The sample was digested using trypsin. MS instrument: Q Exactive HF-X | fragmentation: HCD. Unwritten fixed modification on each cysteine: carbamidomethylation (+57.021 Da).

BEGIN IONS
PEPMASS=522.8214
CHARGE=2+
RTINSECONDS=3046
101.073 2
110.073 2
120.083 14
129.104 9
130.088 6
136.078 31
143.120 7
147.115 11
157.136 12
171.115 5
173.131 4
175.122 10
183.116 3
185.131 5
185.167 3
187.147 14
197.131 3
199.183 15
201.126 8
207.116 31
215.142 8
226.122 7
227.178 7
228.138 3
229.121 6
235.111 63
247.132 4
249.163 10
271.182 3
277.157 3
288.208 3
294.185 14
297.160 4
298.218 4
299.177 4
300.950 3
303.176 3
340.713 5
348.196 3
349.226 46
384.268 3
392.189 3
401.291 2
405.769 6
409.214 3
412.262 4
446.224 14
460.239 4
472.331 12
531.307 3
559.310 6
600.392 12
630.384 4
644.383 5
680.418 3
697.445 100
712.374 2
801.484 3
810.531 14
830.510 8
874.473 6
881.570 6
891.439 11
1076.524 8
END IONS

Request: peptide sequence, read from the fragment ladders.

Precursor at m/z 522.8214 and 2+, hence neutral mass 1043.628 Da.

y ladder, read from the C-terminal end, beginning with water plus a proton (19.018):
y1 175.122: +156.104 = R
y2 288.208: +113.086 = L/I
y3 401.291: +113.083 = L/I
y4 472.331: +71.040 = A
y5 600.392: +128.061 = Q
y6 697.445: +97.053 = P
y7 810.531: +113.086 = L/I
y8 881.570: +71.039 = A
Last y ion to MH+: 163.07 = Y

b ions read from the N-terminal end; the starting point is a proton (1.007):
b2 235.111: +234.104 = a gap that fits A + Y, or F + S, or H + P (order open)
b3 348.196: +113.085 = L/I

The matching peptide is YALPQAILR; 1043.613 Da is its calculated mass. These steps cannot tell L from I.

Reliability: almost certain, 99%
Annotation:
697.445: y6
235.111: b2
349.226: y6^2+
136.078: immonium Y
207.116: a2
199.183: int(IL-CO)
810.531: y7
600.392: y5
472.331: y4
157.136: int(AL-CO)
175.122: y1
227.178: int(IL)
226.122: int(PQ)
405.769: y7^2+
881.570: y8
340.713: y6-NH3^2+
185.131: int(AL)
298.218: int(AIL)
297.160: int(PQA)
348.196: b3
288.208: y2
271.182: y2-NH3
384.268: y3-NH3
680.418: y6-NH3
101.073: immonium Q
401.291: y3